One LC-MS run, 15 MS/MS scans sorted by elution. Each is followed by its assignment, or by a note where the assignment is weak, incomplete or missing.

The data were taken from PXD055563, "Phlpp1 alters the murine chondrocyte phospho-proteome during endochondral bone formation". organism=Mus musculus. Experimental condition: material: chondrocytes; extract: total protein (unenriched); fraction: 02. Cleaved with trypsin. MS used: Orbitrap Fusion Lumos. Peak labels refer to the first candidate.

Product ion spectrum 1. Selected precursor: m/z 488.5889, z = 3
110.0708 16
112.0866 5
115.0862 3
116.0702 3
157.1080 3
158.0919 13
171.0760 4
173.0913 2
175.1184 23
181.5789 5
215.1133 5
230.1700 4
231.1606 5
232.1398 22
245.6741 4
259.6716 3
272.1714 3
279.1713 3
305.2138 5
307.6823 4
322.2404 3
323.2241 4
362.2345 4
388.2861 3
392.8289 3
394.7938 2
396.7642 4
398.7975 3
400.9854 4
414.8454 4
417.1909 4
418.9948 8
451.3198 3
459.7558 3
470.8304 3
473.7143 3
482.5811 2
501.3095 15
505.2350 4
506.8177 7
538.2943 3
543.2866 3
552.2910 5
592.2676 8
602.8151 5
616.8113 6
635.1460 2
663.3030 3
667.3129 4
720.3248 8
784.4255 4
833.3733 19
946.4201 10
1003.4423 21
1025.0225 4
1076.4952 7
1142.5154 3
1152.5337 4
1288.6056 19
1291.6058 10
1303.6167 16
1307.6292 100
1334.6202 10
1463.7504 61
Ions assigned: y1 at 175.1184, y2 at 232.1398, y5 at 505.2350, y6 at 592.2676, y7 at 663.3030, y8 at 720.3248, y9 at 833.3733, y9++ at 417.1909, y10 at 946.4201, y10++ at 473.7143, y11 at 1003.4423, b1++ at 231.1606, b2++ at 259.6716, b9++ at 552.2910, b10++ at 616.8113, y1-H2O at 157.1080, y1-NH3 at 158.0919, y2-NH3 at 215.1133, b2-NH3 at 501.3095, b3-NH3++ at 307.6823, b5-NH3 at 784.4255, b9-H2O++ at 543.2866, prec-H2O+++ at 482.5811, prec at 1463.7504, imm(R-NH3) at 112.0866, tag ion at 305.2138
Match: [TMTpro]-RGP[Oxidation]P[Oxidation]GASGSEGR [fairly high]
Mass error: -0.0 ppm
Protein match: Collagen alpha-1(XI) chain (Col11a1, Q61245)

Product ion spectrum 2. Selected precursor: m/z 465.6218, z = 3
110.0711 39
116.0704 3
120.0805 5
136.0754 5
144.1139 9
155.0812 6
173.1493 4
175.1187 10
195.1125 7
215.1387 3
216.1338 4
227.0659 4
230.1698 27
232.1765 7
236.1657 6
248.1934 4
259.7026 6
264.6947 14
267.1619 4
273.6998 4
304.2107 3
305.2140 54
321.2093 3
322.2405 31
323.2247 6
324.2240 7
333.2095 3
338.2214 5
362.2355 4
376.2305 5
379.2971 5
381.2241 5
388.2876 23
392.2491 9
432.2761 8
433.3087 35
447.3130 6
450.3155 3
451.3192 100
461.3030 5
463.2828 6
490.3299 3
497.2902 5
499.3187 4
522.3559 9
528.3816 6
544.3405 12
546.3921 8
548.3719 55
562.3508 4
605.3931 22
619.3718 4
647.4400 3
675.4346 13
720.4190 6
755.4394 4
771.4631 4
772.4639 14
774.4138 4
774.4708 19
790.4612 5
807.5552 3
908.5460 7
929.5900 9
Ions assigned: y1 at 451.3192, y2 at 548.3719, y3 at 605.3931, y4 at 720.4190, b1 at 433.3087, b2 at 546.3921, b2++ at 273.6998, b3 at 675.4346, b3++ at 338.2214, b4 at 790.4612, b2-H2O at 528.3816, b2-H2O++ at 264.6947, a3 at 647.4400, int. GP at 155.0812, tag ion at 305.2140
Match: [TMTpro]-KLEDGPK[TMTpro] [low]

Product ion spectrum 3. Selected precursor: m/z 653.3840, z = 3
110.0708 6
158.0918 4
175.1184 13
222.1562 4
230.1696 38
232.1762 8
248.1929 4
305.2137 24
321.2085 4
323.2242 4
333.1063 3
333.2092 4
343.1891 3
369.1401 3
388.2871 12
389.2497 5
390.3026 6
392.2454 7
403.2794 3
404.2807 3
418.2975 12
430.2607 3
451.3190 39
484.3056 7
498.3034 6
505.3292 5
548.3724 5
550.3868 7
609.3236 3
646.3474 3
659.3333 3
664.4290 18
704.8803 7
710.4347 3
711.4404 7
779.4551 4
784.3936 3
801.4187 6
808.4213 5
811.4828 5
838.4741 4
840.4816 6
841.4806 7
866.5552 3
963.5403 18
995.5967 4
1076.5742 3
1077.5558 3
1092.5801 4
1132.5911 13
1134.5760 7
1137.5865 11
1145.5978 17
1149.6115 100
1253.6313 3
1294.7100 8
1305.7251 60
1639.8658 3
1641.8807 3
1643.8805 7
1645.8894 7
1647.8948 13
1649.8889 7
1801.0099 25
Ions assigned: y1 at 451.3190, y2 at 550.3868, y3 at 664.4290, y4 at 779.4551, y6 at 963.5403, y7 at 1092.5801, b2 at 866.5552, b3 at 995.5967, b3++ at 498.3034, b6 at 1294.7100, b7++ at 704.8803, tag ion at 305.2137
Match: [TMTpro]-K[TMTpro]EEPSN[Deamidated]NVK[TMTpro] [high]
Mass error: -0.0 ppm
Protein match: Importin subunit beta-1 (Kpnb1, P70168)

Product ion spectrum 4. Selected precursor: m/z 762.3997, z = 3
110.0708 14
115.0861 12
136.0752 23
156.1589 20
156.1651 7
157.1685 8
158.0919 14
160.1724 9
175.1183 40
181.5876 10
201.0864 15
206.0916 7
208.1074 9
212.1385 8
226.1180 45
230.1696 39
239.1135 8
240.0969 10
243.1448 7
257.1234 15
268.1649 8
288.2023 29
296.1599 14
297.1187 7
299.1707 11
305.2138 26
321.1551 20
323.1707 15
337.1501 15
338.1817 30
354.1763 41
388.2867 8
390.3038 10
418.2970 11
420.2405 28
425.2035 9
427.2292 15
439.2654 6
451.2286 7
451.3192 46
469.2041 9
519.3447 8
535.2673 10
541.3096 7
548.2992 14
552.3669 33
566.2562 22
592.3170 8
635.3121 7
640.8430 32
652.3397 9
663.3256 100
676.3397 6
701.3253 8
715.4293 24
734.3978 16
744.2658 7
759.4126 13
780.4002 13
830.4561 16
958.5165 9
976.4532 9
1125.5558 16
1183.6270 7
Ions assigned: y1 at 451.3192, y2 at 552.3669, y3 at 715.4293, y4 at 830.4561, y5 at 958.5165, y7 at 1183.6270, y7++ at 592.3170, y8++ at 640.8430, b3 at 299.1707, b4 at 427.2292, b6 at 652.3397, b7 at 780.4002, b6-NH3 at 635.3121, int. PGA at 226.1180, int. PPQ at 323.1707, int. QQP at 354.1763, int. PQQP at 451.2286, int. PQQD at 469.2041, int. PPQQD at 566.2562, imm(Y) at 136.0752, tag ion at 305.2138
Match: IGQQPQQPGAPPQQDYTK[TMTpro] [high]
Mass error: +0.0 ppm
Protein match: Far upstream element-binding protein 2 (Khsrp, Q3U0V1)

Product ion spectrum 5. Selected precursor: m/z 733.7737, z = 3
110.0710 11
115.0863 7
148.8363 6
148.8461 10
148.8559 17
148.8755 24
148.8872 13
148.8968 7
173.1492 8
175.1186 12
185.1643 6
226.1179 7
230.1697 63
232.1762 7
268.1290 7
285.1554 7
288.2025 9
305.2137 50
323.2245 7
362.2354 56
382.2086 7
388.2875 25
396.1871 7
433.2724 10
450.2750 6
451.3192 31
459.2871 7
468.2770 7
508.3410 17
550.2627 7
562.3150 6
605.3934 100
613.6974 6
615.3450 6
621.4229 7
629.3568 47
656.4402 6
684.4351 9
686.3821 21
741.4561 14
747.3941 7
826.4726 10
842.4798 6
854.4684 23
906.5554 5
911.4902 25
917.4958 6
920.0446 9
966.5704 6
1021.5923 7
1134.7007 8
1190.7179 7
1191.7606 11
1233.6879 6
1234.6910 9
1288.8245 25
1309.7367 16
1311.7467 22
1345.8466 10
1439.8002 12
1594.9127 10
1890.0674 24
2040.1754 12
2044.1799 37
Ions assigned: y1 at 451.3192, y2 at 508.3410, y3 at 605.3934, y6 at 1191.7606, y7 at 1288.8245, y8 at 1345.8466, b1 at 362.2354, b2 at 459.2871, b4 at 629.3568, b6 at 854.4684, b7 at 911.4902, b11 at 1594.9127, a6 at 826.4726, int. PP[Oxidation]G at 268.1290, int. P[Oxidation]GPQ at 396.1871, int. PP[Oxidation]GPQG at 550.2627, int. PPGK[TMTpro] at 684.4351, int. PGK[TMTpro]PG at 741.4561, tag ion at 305.2137
Match: [TMTpro]-GPP[Oxidation]GPQGPPGK[TMTpro]PGK[TMTpro] [medium]

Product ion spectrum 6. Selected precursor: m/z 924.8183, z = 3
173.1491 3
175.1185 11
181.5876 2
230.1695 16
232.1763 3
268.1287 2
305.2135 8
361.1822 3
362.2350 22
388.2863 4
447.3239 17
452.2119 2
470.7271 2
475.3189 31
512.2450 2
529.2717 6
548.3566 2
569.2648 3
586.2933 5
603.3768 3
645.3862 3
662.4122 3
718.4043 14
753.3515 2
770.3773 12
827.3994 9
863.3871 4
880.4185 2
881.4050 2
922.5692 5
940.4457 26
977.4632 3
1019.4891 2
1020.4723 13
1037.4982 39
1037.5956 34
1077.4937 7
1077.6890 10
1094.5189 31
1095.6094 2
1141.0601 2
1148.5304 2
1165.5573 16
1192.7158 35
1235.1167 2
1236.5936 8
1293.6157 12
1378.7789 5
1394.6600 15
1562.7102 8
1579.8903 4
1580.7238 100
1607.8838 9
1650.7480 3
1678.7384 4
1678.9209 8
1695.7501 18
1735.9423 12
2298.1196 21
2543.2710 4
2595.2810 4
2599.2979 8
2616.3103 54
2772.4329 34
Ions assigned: y1 at 175.1185, y3 at 361.1822, y5 at 529.2717, y6 at 586.2933, y8 at 770.3773, y9 at 827.3994, y10 at 940.4457, y10++ at 470.7271, y11 at 1037.4982, y12 at 1094.5189, y13 at 1165.5573, y14 at 1236.5936, y15 at 1293.6157, y16 at 1394.6600, y18 at 1580.7238, y19 at 1695.7501, y22 at 2298.1196, b1 at 362.2350, b2 at 475.3189, b4 at 645.3862, b5 at 1077.6890, b6 at 1192.7158, b8 at 1378.7789, b11 at 1607.8838, b12 at 1678.9209, b13 at 1735.9423, y5-NH3 at 512.2450, y6-NH3 at 569.2648, y8-NH3 at 753.3515, y11-H2O at 1019.4891, y11-NH3 at 1020.4723, y12-NH3 at 1077.4937, y13-NH3 at 1148.5304, y18-H2O at 1562.7102, y19-NH3 at 1678.7384, y22-NH3++ at 1141.0601, a2 at 447.3239, a11 at 1579.8903, prec at 2772.4329, int. GPP[Oxidation] at 268.1287, int. PP[Oxidation]GPS at 452.2119, int. P[Oxidation]GK[TMTpro] at 603.3768, int. P[Oxidation]GK[TMTpro]D at 718.4043, tag ion at 305.2135
Match: [TMTpro]-GLP[Oxidation]GK[TMTpro]DGETGAAGPP[Oxidation]GPSGPAGER [medium]

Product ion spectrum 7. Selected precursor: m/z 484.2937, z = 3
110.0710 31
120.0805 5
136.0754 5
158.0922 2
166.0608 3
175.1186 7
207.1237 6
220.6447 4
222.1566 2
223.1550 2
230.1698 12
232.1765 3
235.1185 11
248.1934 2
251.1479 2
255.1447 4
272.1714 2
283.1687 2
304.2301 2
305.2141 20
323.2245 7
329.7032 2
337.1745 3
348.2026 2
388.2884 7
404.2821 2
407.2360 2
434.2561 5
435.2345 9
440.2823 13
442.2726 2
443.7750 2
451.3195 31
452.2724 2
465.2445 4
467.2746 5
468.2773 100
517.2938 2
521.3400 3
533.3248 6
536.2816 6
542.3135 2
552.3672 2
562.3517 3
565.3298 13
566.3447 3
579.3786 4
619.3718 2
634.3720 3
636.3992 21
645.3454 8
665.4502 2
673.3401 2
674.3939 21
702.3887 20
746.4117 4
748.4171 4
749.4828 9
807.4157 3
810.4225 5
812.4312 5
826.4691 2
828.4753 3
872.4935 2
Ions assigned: y1 at 451.3195, y2 at 579.3786, y3 at 636.3992, y4 at 749.4828, y5++ at 443.7750, b1 at 468.2773, b2 at 565.3298, b3 at 702.3887, b5 at 872.4935, y2-NH3 at 562.3517, y3-NH3 at 619.3718, a1 at 440.2823, a3 at 674.3939, int. PH-CO at 207.1237, int. HL-CO at 223.1550, int. PH at 235.1185, int. HL at 251.1479, int. PHL at 348.2026, imm(H) at 110.0710, imm(Y) at 136.0754, tag ion at 305.2141
Match: [TMTpro]-YPHLGQK[TMTpro] [high]
Mass error: +0.2 ppm
Protein match: cAMP-regulated phosphoprotein 19 (Arpp19, P56212)

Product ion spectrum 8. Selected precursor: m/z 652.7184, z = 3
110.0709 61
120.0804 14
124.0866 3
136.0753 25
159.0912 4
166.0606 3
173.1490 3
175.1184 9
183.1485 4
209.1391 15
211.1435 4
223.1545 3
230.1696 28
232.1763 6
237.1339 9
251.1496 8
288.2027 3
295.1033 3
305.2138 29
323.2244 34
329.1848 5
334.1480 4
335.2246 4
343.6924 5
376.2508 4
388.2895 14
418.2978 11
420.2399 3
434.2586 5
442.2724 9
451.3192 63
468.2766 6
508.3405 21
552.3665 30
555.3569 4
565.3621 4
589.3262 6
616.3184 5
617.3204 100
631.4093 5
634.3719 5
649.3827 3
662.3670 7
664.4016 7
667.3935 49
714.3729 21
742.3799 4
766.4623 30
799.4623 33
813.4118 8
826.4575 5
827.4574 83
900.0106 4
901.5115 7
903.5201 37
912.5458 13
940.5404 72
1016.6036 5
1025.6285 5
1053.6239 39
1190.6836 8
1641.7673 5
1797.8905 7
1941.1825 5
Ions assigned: y1 at 451.3192, y2 at 552.3665, y3 at 667.3935, y4 at 766.4623, y5 at 903.5201, y6 at 1016.6036, b3 at 617.3204, b4 at 714.3729, b5 at 827.4574, b6 at 940.5404, b7 at 1053.6239, b8 at 1190.6836, y3-H2O at 649.3827, a3 at 589.3262, a5 at 799.4623, a6 at 912.5458, a7 at 1025.6285, int. PL-CO at 183.1485, int. HV-CO at 209.1391, int. PL at 211.1435, int. IH-CO at 223.1545, int. HV at 237.1339, int. IH at 251.1496, imm(H) at 110.0709, tag ion at 305.2138
Match: [TMTpro]-Q[Ammonia-loss]SNPLLIHVDTK[TMTpro] [low] or [TMTpro]-QSN[Ammonia-loss]PLLIHVDTK[TMTpro] [very low]

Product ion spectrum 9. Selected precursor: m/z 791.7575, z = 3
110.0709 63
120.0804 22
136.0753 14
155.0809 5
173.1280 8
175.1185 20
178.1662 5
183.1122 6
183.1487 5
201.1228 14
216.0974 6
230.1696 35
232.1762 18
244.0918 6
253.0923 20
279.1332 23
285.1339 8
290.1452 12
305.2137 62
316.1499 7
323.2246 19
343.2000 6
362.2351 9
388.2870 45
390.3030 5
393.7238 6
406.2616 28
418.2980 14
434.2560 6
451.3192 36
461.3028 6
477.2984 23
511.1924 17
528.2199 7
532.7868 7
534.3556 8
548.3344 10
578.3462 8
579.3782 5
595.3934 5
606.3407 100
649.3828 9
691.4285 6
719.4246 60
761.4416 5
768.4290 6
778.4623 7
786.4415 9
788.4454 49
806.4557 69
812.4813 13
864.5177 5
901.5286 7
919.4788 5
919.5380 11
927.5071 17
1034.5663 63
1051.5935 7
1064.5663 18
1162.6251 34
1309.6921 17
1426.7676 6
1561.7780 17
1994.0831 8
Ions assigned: y2 at 279.1332, y4 at 812.4813, y5 at 927.5071, y6 at 1064.5663, y6++ at 532.7868, b1 at 406.2616, b2 at 477.2984, b3 at 606.3407, b4 at 719.4246, b5 at 806.4557, b6 at 919.5380, b7 at 1034.5663, b8 at 1162.6251, b9 at 1309.6921, b11 at 1561.7780, b12 at 1994.0831, b5-H2O at 788.4454, b6-H2O at 901.5286, a3 at 578.3462, a4 at 691.4285, a5 at 778.4623, int. LS-CO at 173.1280, int. LS-H2O at 183.1122, int. LS at 201.1228, int. DQ-CO at 216.0974, int. DQ at 244.0918, int. HD at 253.0923, int. FH at 285.1339, int. SLD at 316.1499, int. DQFH at 528.2199, int. K[TMTpro]T at 534.3556, int. DK[TMTpro] at 548.3344, int. DK[TMTpro]T at 649.3828, int. HDK[TMTpro]T at 786.4415, imm(H) at 110.0709, imm(F) at 120.0804, imm(Y) at 136.0753, tag ion at 305.2137
Match: [TMTpro]-TAELSLDQFHDK[TMTpro]TPY [high]
Mass error: -0.1 ppm
Protein match: Calnexin (Canx, P35564)

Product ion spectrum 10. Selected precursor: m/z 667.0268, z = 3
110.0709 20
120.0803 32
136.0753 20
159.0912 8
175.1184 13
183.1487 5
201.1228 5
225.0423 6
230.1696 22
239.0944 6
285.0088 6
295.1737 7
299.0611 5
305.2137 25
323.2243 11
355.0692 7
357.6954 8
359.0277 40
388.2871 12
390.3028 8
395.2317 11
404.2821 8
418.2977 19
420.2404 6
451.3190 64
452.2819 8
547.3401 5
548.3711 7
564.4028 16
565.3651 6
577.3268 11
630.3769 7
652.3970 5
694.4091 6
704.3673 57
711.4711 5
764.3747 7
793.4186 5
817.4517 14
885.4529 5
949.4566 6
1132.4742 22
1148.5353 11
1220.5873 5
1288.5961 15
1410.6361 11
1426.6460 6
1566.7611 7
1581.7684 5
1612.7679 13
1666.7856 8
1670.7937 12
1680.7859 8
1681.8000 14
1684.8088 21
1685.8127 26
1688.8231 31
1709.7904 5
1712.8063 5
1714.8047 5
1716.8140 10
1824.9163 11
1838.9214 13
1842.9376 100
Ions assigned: y1 at 451.3190, y3 at 711.4711, y10 at 1581.7684, b1 at 418.2977, b2 at 565.3651, b3 at 694.4091, b8 at 1288.5961, a1 at 390.3028, imm(F) at 120.0803, tag ion at 305.2137
Match: [TMTpro]-LFEAEEQDLFK[TMTpro], carrying a sodium ion in place of a proton (+21.982 Da) at an undetermined site [fairly high]
Protein match: EH domain-containing protein 1 (Ehd1, Q9WVK4)

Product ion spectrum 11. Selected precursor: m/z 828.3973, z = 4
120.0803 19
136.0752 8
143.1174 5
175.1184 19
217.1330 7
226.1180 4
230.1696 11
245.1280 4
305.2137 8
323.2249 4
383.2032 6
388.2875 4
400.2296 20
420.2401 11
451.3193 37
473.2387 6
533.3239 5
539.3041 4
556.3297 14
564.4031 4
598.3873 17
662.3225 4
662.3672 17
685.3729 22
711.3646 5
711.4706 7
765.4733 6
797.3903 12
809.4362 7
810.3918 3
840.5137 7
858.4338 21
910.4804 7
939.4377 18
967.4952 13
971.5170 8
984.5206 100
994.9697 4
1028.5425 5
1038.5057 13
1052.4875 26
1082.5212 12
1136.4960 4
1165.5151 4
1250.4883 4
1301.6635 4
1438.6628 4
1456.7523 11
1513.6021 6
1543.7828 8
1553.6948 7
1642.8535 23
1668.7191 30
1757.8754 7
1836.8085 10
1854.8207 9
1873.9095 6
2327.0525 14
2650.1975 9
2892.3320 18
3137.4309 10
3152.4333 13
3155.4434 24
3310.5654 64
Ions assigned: y1 at 175.1184, y3 at 400.2296, y4 at 556.3297, y5 at 685.3729, y8 at 984.5206, y12 at 1456.7523, y13 at 1543.7828, y14 at 1642.8535, y15 at 1757.8754, b1 at 420.2401, b2 at 533.3239, b3 at 662.3672, b4 at 809.4362, b5 at 910.4804, b9 at 1438.6628, b10 at 1553.6948, b11 at 1668.7191, b13 at 1854.8207, b17 at 2327.0525, y3-NH3 at 383.2032, y4-NH3 at 539.3041, y6-NH3 at 797.3903, y8-NH3 at 967.4952, y9-NH3 at 1082.5212, b13-H2O at 1836.8085, prec at 3310.5654, int. PF-CO at 217.1330, int. PQ at 226.1180, int. PF at 245.1280, int. PFLD at 473.2387, imm(F) at 120.0803, imm(Y) at 136.0752, tag ion at 305.2137
Match: [TMTpro]-DLEFTIYDDDDVSPFLDGLEERPQR with a sodium ion in place of a proton (+21.982 Da) (unlocalised) [fairly high]
Protein match: Proteasome subunit alpha type-1 (Psma1, Q9R1P4)

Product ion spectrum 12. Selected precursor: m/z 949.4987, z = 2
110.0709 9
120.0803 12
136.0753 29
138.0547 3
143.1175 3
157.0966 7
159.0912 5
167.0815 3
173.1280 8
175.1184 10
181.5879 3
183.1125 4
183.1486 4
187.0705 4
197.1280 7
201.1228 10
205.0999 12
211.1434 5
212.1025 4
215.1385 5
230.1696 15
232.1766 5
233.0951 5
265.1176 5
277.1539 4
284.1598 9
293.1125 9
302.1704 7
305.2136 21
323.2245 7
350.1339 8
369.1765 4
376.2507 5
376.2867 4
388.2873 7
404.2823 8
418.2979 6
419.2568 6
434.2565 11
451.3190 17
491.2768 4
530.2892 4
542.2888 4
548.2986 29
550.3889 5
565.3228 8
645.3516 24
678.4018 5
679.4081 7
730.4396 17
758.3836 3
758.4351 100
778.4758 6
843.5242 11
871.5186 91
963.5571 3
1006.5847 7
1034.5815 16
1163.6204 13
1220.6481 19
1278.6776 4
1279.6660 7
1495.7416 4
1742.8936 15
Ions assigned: b1 at 434.2565, b2 at 491.2768, b3 at 548.2986, b4 at 645.3516, b5 at 758.4351, b6 at 871.5186, b7 at 1034.5815, b8 at 1163.6204, b9 at 1220.6481, b3-H2O at 530.2892, a5 at 730.4396, a6 at 843.5242, a7 at 1006.5847, int. IS-CO at 173.1280, int. IS-H2O at 183.1125, int. PL-CO at 183.1486, int. EG at 187.0705, int. LT-H2O at 197.1280, int. IS at 201.1228, int. TM-CO at 205.0999, int. PL at 211.1434, int. GGP at 212.1025, int. LT at 215.1385, int. TM at 233.0951, int. YE-CO at 265.1176, int. LY at 277.1539, int. SLT-H2O at 284.1598, int. YE at 293.1125, int. SLT at 302.1704, int. YEG at 350.1339, imm(Y) at 136.0753, tag ion at 305.2136
Match: [TMTpro]-EGGPLLYEGISLTMN [high]
Mass error: +0.0 ppm
Protein match: Prolyl 3-hydroxylase 1 (P3h1, Q3V1T4)

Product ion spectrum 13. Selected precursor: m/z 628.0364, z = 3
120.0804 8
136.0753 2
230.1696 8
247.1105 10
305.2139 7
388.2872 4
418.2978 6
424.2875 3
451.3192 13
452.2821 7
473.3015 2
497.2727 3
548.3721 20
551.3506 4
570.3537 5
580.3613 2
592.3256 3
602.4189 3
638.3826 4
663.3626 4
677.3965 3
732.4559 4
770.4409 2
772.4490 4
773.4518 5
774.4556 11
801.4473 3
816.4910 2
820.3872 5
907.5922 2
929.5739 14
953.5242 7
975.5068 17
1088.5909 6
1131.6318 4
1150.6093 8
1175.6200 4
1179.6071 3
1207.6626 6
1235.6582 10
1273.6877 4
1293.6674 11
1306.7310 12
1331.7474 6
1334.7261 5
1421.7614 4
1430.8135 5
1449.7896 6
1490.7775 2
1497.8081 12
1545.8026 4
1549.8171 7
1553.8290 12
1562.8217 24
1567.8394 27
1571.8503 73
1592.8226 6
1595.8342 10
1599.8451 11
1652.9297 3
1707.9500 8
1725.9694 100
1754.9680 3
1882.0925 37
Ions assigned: y1 at 451.3192, y2 at 548.3721, y5 at 907.5922, y7 at 1131.6318, y9 at 1331.7474, y10 at 1430.8135, b1 at 452.2821, b2 at 551.3506, b3 at 638.3826, b6 at 975.5068, b7 at 1088.5909, b8 at 1235.6582, b9 at 1334.7261, a1 at 424.2875, a8 at 1207.6626, a9 at 1306.7310, prec at 1882.0925, imm(F) at 120.0804, tag ion at 305.2139
Match: [TMTpro]-FVSISDLFVPK[TMTpro] plus a sodium ion in place of a proton (+21.982 Da), site not determined [fairly high]
Protein match: Rab GDP dissociation inhibitor beta (Gdi2, Q61598)

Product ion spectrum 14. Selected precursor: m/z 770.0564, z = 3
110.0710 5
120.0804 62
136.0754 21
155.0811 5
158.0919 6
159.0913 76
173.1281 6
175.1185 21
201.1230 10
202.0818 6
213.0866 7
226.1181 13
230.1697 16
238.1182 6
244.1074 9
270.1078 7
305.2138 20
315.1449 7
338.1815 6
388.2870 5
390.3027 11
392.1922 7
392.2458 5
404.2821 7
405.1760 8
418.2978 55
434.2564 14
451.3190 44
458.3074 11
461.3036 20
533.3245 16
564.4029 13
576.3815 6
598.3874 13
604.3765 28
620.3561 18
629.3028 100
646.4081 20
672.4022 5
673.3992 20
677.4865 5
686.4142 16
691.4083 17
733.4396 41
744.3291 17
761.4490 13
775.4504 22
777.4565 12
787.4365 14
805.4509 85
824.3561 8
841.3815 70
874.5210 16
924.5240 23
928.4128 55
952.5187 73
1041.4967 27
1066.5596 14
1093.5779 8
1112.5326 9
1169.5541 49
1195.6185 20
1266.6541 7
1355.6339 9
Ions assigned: y1 at 175.1185, y5 at 629.3028, y6 at 744.3291, y7 at 841.3815, y8 at 928.4128, y9 at 1041.4967, y10 at 1112.5326, y11 at 1169.5541, y12 at 1355.6339, b1 at 418.2978, b2 at 604.3765, b3 at 691.4083, b4 at 805.4509, b5 at 952.5187, b7 at 1195.6185, b8 at 1266.6541, y1-NH3 at 158.0919, y3-NH3 at 392.1922, y7-NH3 at 824.3561, b3-H2O at 673.3992, b4-H2O at 787.4365, a1 at 390.3027, a2 at 576.3815, a4 at 777.4565, a5 at 924.5240, int. LS-CO at 173.1281, int. LS at 201.1230, int. SN at 202.0818, int. PD at 213.0866, int. WG at 244.1074, int. PDG at 270.1078, int. WGA at 315.1449, imm(F) at 120.0804, imm(Y) at 136.0754, imm(W) at 159.0913, tag ion at 305.2138
Match: [TMTpro]-LWSNFWGALSPDGYYAR at M+1 [high]
Protein match: Procollagen-lysine,2-oxoglutarate 5-dioxygenase 2 (Plod2, Q9R0B9)

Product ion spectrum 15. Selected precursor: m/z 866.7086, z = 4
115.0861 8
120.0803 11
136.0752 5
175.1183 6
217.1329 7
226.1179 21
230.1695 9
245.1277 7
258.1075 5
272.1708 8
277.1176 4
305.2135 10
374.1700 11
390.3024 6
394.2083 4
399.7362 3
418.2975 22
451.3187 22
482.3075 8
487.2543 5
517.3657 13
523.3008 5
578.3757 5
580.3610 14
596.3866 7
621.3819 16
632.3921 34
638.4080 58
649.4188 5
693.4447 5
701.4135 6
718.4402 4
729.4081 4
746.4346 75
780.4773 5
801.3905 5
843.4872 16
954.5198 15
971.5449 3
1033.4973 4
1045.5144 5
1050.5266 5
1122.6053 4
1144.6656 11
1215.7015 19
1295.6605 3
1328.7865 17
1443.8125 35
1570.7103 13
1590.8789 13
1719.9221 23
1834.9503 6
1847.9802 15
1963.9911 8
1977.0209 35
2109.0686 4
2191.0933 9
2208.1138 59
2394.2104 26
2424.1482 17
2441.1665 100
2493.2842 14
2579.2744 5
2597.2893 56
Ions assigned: y1 at 175.1183, y2 at 272.1708, y5 at 638.4080, y8 at 1050.5266, y14 at 1834.9503, y15 at 1963.9911, y17 at 2208.1138, y19 at 2394.2104, y20 at 2493.2842, b1 at 418.2975, b2 at 517.3657, b3 at 632.3921, b4 at 746.4346, b5 at 843.4872, b6 at 971.5449, y5-NH3 at 621.3819, y8-NH3 at 1033.4973, y17-NH3 at 2191.0933, b4-NH3 at 729.4081, b6-NH3 at 954.5198, a1 at 390.3024, a4 at 718.4402, int. PF-CO at 217.1329, int. PQ at 226.1179, int. PF at 245.1277, int. FE at 277.1176, int. PFE at 374.1700, int. PFEL at 487.2543, int. PFELQW at 801.3905, imm(F) at 120.0803, tag ion at 305.2135
Match: [TMTpro]-LVDNPQVSVPFELQWMLIHC[Carbamidomethyl]DPLRPR [fairly high]
Mass error: -5.1 ppm
Protein match: Collagen alpha-1(IX) chain (Col9a1, Q05722)